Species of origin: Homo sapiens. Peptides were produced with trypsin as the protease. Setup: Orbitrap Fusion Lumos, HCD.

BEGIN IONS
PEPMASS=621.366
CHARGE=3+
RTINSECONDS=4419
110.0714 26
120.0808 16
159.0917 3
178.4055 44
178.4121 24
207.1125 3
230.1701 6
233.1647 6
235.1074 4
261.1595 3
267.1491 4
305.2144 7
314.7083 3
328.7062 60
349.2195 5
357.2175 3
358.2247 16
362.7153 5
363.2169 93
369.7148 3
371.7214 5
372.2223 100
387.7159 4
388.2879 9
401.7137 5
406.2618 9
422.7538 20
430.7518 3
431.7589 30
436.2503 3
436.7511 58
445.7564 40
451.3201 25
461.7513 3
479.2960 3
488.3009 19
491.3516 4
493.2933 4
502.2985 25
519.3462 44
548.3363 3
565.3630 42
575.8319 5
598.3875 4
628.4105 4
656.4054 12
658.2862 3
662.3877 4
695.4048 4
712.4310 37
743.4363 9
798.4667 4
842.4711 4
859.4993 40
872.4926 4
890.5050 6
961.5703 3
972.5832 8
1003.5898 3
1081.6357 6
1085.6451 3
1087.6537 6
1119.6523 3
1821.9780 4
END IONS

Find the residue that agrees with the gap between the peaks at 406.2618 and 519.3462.
A difference of 113.0844 is observed; it matches leucine or isoleucine (L/I), residue mass 113.0841.

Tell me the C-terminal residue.
Lysine, K.

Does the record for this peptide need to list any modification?
Yes. To report: a TMTpro tag on the N-terminus and a TMTpro tag on K10.

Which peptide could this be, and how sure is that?
[+304.2071]-TLHSFIFFNK[+304.2071], confident, 99%

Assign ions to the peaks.
372.2223: b4++
363.2169: b4-H2O++
328.7062: b3++
436.7511: b5-H2O++
519.3462: b2
565.3630: y2
445.7564: b5++
859.4993: y4
712.4310: y3
110.0714: Imm-H
451.3201: y1
502.2985: b6++
120.0808: Imm-F
656.4054: b3
406.2618: b1
743.4363: b4
972.5832: y5
305.2144: whole tag
233.1647: internal FI-CO
890.5050: b5
575.8319: b7++
491.3516: a2
842.4711: y4-NH3
628.4105: a3
695.4048: y3-NH3
493.2933: b6-H2O++
872.4926: b5-H2O
235.1074: internal SF
548.3363: y2-NH3
207.1125: internal SF-CO
261.1595: internal FI
1119.6523: y6
1003.5898: b6

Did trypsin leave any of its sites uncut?
There are none.